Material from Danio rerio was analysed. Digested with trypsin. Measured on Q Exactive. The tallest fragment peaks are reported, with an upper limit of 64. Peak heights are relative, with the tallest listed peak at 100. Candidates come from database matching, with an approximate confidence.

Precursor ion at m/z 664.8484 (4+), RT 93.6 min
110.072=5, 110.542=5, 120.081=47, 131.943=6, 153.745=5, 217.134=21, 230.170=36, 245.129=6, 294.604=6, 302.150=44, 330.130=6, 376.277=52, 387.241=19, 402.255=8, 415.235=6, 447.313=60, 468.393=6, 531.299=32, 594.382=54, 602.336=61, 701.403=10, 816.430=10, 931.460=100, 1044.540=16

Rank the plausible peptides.
[TMT6plex]-TAEAVDDIPFGITSDDSVFAK[TMT6plex]
Probability: 0.99

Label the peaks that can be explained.
376.277 y1 | 447.313 y2 | 594.382 y3 | 402.255 b2 | 531.299 b3 | 602.336 b4 | 701.403 b5 | 816.430 b6 | 931.460 b7 | 1044.540 b8 | 217.134 int PF-CO | 245.129 int PF | 302.150 int PFG | 330.130 int VDD | 415.235 int IPFG | 120.081 immonium F | 230.170 intact tag

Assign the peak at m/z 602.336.
m/z 602.336 is due to b4, that is, the first 4 residues (TAEA), charge 1+.

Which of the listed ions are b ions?
b2, b3, b4, b5, b6, b7 and b8.

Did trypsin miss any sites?
Missed sites: 0.